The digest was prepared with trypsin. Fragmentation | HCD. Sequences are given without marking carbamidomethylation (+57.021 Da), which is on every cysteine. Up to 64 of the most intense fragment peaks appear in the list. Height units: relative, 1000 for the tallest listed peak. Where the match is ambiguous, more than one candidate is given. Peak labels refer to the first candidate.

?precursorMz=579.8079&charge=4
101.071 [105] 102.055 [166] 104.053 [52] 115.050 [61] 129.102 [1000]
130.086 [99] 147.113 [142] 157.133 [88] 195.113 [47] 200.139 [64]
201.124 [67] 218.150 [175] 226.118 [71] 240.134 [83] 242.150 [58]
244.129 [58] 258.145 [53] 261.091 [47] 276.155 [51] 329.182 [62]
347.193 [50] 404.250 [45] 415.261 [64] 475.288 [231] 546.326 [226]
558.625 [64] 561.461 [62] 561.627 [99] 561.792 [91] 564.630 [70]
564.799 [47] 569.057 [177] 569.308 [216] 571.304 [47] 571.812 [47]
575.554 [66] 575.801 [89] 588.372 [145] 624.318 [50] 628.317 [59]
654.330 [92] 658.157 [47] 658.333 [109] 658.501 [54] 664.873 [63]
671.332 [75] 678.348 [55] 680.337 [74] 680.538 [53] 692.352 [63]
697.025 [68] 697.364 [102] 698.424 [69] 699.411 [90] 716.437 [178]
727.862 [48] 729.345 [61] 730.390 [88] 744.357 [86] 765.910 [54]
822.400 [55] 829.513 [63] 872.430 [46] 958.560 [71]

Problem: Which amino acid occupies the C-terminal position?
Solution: Lysine (K).

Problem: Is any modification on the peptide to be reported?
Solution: Yes, list carbamylation on the N-terminus.

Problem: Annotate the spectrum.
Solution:
129.102 y1-H2O
475.288 y4
716.437 y6
218.150 y2
102.055 immonium E
588.372 y5
147.113 y1
101.071 immonium Q
697.364 y17^3 isotope
130.086 y1-NH3
654.330 y16^3
699.411 y6-NH3
575.801 precursor-NH3^4 isotope
730.390 y12^2
744.357 b12^2
958.560 y8
698.424 y6-H2O
697.025 y17^3
201.124 y2-NH3
575.554 precursor-NH3^4
200.139 a2
415.261 y7^2
664.873 y11^2
829.513 y7
329.182 y3-H2O
729.345 b6
115.050 b1
104.053 immonium M
347.193 y3

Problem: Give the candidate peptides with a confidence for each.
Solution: [Carbamyl]-ALKDEEKMELQEIQLKEAK
ID confidence: 99%

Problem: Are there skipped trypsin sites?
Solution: Cleavage was missed after K3, K7 and K16, for a total of 3.

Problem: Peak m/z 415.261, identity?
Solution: Ion y7^2 is the peak at m/z 415.261: the last 7 residues (IQLKEAK), charge 2+.

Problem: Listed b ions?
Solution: b1, b6 and b12.